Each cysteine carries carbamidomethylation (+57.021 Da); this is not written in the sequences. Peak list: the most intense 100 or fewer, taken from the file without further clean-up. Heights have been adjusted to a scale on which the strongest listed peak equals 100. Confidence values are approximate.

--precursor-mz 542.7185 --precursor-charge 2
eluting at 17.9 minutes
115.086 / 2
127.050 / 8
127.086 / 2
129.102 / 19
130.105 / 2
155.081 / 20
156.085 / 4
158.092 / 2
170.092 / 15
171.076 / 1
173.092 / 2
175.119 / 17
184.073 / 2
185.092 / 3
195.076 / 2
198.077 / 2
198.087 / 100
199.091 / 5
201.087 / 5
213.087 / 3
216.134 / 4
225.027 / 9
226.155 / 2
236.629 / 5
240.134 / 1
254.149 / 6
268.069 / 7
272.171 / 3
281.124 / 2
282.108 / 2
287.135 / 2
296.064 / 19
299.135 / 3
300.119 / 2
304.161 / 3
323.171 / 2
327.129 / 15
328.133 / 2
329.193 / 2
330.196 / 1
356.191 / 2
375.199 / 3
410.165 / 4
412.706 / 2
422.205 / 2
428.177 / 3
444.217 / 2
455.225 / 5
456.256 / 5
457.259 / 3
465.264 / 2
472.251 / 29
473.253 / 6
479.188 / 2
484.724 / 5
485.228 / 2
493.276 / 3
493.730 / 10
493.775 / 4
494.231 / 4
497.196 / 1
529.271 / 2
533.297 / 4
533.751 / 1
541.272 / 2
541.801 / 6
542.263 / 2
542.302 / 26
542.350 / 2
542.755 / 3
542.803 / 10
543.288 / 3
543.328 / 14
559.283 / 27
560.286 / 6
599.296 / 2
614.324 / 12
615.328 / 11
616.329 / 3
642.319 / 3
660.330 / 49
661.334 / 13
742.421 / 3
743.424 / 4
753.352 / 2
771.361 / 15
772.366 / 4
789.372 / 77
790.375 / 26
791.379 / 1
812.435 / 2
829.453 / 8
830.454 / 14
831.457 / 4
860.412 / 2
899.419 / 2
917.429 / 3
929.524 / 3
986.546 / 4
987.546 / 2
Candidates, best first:
* S[Phospho]GAETSPAER: 99%
Molecular formula: C39H66N13O21P
Theoretical neutral mass: 1083.4234 Da
Intensity explained: 62%
Bond coverage: 9 of 9
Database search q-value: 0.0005
Stretches of unproven order: none
Interpreted peaks:
198.087	b3-H3PO4
789.372	y7
660.330	y6
472.251	y4
559.283	y5
790.375	y7 iso1
296.064	b3
175.119	y1
771.361	y7-H2O
327.129	b4-H3PO4
661.334	y6 iso1
493.730	parent-H3PO4^2
225.027	b2
127.050	b2-H3PO4
268.069	a3
473.253	y4 iso1
560.286	y5 iso1
199.091	b3-H3PO4 iso1
201.087	int AE
455.225	y4-NH3
772.366	y7-H2O iso1
494.231	parent-H3PO4^2 iso1
428.177	b5-H3PO4
304.161	y2
185.092	int SP
642.319	y6-H2O
917.429	y9
375.199	y3
860.412	y8
328.133	b4-H3PO4 iso1
173.092	int AE-CO
287.135	y2-NH3
158.092	y1-NH3
899.419	y9-H2O
791.379	y7 iso2

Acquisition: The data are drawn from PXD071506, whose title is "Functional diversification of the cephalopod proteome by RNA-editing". The study covers Homo sapiens and Doryteuthis pealeii. Protein digestion was performed with trypsin. The instrument in this experiment was Orbitrap Exploris 480; ions were fragmented by HCD.